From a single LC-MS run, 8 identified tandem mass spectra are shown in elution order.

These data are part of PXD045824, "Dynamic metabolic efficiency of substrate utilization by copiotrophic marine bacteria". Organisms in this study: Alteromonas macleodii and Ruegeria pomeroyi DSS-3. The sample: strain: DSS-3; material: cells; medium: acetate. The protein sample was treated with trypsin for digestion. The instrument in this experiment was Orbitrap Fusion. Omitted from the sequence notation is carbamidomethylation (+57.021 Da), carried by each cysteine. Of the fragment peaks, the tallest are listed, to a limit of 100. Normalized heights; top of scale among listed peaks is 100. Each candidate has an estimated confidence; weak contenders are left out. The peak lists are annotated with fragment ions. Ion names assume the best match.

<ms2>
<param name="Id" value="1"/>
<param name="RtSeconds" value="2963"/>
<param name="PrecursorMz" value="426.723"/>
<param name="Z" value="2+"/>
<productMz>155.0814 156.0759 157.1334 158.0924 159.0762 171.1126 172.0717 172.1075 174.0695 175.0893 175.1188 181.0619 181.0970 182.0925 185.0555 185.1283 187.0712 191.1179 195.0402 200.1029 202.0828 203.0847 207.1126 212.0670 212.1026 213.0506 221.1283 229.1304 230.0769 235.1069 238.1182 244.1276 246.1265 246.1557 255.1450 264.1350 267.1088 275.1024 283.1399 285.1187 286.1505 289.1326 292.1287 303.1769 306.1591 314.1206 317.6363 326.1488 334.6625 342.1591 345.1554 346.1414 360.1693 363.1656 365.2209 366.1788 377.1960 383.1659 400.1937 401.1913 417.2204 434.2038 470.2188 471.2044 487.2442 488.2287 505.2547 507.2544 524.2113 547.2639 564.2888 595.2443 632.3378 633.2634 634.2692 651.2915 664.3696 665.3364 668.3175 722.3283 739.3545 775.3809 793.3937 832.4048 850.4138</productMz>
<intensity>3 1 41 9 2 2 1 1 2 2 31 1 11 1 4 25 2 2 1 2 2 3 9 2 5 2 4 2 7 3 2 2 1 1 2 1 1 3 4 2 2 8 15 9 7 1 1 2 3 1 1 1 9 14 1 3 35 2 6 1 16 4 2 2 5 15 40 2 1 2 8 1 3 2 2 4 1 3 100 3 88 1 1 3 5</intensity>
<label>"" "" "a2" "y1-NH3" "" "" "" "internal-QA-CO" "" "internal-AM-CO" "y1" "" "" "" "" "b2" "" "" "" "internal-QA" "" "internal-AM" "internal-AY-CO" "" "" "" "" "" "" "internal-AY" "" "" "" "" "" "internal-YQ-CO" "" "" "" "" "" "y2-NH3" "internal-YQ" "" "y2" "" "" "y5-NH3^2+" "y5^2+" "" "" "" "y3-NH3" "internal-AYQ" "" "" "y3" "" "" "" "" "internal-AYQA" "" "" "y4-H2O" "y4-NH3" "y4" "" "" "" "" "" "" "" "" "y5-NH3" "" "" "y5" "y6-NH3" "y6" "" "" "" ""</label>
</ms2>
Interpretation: IAYQAMR
ID confidence: 99%
Alternatives: none
Further peaks fit a co-eluting peptide: DNTPGGATFNGAR (3+, m/z 426.53): 230.08 b2, 246.16 y2, 303.18 y3, 417.22 y4, 564.29 y5, 665.34 y6, 793.39 y8, 850.41 y9

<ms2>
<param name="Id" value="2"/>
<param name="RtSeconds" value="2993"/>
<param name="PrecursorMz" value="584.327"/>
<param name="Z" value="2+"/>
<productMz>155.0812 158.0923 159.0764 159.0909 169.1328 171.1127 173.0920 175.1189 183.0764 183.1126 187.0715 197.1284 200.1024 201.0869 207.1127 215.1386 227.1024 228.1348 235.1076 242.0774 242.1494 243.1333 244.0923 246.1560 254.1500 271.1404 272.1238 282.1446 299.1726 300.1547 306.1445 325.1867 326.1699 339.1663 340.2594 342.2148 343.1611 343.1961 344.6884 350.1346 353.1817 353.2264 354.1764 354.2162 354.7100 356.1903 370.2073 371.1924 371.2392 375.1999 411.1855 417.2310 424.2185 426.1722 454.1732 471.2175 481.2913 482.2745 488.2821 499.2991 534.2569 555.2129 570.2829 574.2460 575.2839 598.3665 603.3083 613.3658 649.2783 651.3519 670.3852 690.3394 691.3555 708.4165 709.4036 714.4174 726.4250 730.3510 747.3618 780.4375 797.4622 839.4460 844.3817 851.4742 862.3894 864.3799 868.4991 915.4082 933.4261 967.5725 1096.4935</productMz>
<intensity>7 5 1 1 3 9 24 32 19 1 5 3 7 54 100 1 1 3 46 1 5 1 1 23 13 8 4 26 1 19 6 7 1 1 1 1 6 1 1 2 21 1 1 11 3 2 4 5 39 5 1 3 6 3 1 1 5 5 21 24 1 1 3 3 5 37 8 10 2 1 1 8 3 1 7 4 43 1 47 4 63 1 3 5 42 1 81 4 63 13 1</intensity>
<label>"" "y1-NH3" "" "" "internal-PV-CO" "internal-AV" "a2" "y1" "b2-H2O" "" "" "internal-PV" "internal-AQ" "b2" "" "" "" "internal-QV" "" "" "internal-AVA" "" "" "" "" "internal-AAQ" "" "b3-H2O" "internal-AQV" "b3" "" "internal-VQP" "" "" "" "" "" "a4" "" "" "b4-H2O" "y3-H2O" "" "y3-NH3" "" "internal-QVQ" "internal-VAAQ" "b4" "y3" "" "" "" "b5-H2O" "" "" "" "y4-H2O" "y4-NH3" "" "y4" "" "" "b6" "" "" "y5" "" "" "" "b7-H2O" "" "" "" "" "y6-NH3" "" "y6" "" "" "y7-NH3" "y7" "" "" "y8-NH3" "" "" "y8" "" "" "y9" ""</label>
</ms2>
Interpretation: EAVAAQVQPVR
ID confidence: 99%
Alternatives: none
Further peaks fit a co-eluting peptide: AYADGSDLEAR (2+, m/z 584.27): 235.11 b2, 246.16 y2, 306.14 b3, 375.20 y3, 488.28 y4, 603.31 y5, 690.34 y6, 747.36 y7, 862.39 y8, 933.43 y9, 1096.49 y10

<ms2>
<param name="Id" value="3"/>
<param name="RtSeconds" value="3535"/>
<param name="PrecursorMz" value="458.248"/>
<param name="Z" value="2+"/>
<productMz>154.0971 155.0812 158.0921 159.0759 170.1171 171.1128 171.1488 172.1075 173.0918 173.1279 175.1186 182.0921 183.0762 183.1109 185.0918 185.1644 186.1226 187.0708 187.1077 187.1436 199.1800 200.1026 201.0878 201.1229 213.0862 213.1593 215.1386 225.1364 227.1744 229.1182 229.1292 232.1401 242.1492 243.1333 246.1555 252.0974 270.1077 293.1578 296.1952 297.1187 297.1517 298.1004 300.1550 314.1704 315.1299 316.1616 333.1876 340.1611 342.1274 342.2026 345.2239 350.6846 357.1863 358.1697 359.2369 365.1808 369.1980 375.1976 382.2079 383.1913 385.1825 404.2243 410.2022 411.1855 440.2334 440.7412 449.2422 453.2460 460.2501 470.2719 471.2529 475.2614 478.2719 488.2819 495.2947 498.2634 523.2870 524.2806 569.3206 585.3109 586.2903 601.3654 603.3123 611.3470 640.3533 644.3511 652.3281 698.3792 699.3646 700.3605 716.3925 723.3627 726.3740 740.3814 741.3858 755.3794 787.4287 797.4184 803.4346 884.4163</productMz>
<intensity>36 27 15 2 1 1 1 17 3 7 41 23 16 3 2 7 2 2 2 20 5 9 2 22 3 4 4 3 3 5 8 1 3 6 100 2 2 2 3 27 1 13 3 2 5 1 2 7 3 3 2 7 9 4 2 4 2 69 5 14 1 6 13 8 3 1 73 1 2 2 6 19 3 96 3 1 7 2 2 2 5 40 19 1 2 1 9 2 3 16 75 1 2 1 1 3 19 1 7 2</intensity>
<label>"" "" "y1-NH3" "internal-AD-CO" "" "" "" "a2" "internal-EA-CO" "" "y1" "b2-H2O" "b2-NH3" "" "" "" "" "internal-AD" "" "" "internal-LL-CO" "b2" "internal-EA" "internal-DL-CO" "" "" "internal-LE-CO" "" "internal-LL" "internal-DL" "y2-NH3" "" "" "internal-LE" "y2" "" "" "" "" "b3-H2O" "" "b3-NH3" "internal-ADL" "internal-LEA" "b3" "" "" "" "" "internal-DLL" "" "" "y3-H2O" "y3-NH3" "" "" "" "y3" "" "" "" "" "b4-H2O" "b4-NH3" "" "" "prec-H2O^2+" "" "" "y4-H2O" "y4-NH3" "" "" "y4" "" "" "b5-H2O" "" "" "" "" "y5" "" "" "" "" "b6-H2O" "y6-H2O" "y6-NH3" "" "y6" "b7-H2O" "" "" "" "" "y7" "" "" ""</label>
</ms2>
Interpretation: QADLLEAR
ID confidence: 99%
Alternatives: none

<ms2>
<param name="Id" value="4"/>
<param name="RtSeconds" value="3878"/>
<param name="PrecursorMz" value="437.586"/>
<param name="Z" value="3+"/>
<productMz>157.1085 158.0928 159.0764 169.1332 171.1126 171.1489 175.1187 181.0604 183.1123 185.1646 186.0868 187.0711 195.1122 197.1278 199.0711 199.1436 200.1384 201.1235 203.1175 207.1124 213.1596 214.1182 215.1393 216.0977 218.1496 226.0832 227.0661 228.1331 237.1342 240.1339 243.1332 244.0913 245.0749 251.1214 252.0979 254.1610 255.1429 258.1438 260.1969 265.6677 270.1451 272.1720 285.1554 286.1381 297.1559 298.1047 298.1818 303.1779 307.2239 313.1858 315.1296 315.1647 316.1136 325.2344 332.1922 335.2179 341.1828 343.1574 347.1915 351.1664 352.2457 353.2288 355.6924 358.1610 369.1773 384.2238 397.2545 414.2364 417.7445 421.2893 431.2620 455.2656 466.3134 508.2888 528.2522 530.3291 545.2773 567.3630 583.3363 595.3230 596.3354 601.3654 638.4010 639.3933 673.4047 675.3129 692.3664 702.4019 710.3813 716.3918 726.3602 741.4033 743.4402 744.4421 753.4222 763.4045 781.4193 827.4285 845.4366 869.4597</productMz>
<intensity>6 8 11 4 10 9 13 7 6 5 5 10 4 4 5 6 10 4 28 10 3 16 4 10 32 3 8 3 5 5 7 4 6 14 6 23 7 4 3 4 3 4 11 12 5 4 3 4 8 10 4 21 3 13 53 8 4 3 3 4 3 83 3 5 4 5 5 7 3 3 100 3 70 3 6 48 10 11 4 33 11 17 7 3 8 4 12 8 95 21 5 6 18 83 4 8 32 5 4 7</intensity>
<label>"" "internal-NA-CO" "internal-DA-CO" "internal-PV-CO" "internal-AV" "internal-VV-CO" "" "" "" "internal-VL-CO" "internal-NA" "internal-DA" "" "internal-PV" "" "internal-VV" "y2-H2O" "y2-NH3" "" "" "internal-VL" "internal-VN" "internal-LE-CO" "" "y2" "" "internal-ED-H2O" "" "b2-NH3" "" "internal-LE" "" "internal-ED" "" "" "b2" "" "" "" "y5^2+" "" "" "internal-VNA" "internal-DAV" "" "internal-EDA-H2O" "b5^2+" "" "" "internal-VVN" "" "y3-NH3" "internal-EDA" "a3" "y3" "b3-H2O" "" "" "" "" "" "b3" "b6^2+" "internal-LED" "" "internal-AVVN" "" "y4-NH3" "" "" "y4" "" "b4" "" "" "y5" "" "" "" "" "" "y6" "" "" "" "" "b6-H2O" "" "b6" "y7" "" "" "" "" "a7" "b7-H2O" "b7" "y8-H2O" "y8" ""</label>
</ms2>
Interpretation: RPVLEDAVVNAK
ID confidence: 99%
Alternatives: none
Further peaks fit a co-eluting peptide: SQQVGAGTWHLK (3+, m/z 437.90): 216.10 b2, 260.20 y2, 397.25 y3, 583.34 y4, 741.40 y6, 869.46 y8

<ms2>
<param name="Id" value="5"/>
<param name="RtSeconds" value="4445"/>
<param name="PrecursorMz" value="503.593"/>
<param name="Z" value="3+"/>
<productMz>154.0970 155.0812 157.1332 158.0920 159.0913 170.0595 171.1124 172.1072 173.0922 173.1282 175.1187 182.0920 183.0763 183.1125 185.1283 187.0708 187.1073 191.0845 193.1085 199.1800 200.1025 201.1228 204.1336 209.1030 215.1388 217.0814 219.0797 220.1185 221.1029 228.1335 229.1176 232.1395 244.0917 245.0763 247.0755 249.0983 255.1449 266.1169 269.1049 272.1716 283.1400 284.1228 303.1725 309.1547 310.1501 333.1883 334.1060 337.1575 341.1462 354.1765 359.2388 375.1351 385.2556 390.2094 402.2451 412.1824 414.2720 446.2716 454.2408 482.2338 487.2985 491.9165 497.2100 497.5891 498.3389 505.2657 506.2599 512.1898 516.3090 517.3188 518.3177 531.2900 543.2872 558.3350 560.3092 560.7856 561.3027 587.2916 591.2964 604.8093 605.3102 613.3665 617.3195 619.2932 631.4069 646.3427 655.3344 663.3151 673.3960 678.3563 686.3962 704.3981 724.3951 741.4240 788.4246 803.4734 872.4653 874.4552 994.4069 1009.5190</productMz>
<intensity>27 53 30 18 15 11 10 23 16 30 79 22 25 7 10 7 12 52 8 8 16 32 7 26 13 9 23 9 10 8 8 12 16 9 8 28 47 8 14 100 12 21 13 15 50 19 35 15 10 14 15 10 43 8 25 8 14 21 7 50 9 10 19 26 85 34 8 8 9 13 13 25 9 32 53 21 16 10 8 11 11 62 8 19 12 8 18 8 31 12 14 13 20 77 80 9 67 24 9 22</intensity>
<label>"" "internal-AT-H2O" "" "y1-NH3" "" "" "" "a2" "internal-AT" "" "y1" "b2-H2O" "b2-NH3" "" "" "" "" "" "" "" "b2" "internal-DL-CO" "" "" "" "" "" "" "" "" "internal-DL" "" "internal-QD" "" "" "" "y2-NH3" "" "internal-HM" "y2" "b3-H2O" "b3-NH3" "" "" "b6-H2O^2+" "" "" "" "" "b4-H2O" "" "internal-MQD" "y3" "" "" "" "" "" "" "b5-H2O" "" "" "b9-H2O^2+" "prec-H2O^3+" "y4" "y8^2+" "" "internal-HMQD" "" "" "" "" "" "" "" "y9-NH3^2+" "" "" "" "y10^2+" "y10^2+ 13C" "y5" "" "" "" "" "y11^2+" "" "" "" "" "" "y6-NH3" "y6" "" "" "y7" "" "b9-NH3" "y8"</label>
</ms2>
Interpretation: QATAQHMQDLLPR
ID confidence: 99%
Alternatives: none

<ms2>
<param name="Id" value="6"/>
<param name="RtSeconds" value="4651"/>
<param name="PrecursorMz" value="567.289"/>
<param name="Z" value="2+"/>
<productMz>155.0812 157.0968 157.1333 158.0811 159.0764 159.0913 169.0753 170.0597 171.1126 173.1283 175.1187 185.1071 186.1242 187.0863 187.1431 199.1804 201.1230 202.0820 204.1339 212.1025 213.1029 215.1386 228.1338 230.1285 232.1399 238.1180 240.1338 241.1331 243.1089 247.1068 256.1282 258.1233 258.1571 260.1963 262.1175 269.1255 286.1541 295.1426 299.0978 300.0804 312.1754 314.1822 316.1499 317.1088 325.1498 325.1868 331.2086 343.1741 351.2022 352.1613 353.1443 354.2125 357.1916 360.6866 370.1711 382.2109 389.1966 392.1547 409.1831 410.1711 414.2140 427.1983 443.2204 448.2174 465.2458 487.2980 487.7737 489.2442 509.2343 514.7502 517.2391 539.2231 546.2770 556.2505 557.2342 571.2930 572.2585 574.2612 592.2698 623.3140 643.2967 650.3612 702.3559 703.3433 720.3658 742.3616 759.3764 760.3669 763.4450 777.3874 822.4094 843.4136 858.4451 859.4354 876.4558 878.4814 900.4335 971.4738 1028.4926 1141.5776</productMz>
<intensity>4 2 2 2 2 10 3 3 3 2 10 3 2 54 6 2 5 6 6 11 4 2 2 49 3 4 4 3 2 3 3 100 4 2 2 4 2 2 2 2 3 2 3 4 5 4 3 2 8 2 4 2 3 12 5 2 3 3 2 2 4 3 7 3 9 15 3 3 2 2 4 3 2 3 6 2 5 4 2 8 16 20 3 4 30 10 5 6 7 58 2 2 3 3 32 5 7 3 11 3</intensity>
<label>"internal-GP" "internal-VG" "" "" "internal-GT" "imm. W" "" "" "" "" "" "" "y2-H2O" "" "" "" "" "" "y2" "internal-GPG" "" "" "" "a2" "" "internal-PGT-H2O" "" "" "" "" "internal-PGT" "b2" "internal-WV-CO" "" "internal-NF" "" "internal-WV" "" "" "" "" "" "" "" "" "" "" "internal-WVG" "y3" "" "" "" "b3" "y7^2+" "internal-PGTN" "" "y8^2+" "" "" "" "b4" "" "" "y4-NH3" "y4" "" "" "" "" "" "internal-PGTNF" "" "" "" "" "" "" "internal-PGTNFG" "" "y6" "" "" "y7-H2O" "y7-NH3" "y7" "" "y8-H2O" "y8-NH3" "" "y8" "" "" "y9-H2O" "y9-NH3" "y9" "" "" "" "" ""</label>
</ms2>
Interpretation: AWVGPGTNFGK
ID confidence: 99%
Alternatives: none

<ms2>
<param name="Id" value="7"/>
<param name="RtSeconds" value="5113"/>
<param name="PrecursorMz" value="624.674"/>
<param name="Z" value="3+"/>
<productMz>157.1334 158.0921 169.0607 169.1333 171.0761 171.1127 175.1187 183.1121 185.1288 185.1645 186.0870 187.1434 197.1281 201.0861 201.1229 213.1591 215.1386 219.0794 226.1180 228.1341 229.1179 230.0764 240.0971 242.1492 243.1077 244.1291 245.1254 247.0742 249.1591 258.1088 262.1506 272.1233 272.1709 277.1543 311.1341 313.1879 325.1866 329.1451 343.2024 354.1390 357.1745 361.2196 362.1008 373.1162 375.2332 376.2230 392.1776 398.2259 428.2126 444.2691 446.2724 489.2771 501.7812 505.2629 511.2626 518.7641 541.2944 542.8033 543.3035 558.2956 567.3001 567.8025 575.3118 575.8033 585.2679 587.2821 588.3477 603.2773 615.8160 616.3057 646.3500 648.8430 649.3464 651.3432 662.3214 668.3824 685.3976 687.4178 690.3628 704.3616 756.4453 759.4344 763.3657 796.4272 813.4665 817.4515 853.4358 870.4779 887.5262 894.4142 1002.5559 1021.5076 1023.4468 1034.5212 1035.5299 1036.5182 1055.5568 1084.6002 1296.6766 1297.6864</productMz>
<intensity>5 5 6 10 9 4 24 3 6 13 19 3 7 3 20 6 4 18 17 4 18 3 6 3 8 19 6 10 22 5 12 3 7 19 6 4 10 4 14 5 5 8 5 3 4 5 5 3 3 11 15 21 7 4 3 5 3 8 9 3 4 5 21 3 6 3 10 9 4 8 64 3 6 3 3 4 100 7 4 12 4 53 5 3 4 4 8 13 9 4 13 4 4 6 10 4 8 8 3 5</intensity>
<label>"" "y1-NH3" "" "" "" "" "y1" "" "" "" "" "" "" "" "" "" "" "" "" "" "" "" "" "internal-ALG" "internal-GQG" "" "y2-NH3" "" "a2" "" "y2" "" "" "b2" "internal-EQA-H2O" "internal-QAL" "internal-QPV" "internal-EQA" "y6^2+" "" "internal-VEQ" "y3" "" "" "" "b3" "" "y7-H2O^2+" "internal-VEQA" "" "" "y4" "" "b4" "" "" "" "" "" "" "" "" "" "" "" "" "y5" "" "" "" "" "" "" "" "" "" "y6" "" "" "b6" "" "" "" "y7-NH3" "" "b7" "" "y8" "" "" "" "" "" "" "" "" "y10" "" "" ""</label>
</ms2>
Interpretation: LYVEQALGQGQPVQVSR
ID confidence: 90%
Alternatives: none

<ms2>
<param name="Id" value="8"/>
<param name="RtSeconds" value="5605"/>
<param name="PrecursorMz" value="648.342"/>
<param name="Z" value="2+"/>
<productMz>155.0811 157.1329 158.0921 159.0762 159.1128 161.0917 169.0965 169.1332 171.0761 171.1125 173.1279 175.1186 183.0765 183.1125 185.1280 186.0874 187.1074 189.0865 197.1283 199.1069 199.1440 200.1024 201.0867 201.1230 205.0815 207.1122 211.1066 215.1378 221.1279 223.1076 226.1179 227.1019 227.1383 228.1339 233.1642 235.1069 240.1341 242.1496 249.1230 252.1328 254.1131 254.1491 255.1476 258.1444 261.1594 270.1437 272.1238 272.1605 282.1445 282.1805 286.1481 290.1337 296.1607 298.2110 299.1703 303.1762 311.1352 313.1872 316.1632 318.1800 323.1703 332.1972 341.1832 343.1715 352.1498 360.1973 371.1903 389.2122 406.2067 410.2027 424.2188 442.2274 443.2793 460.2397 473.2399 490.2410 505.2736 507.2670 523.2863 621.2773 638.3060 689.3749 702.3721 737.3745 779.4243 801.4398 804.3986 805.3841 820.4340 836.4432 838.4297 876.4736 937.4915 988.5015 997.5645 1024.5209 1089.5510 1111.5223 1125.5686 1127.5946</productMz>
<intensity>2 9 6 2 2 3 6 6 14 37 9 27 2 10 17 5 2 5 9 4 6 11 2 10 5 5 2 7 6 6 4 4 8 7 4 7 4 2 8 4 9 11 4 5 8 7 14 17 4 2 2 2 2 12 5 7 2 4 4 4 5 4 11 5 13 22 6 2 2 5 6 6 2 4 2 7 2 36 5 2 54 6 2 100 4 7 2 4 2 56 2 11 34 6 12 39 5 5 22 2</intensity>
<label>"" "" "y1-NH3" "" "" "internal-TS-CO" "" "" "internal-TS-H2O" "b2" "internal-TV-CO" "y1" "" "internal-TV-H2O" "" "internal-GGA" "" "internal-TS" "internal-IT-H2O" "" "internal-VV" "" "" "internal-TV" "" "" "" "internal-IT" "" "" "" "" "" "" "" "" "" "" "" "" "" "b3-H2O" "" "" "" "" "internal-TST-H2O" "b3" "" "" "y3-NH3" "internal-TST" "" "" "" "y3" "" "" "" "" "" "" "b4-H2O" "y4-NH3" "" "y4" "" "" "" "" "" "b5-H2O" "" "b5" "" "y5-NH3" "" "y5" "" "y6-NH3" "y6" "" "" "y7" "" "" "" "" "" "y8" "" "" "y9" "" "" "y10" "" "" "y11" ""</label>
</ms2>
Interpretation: GITSTVVMFGGAR
ID confidence: 99%
Alternatives: none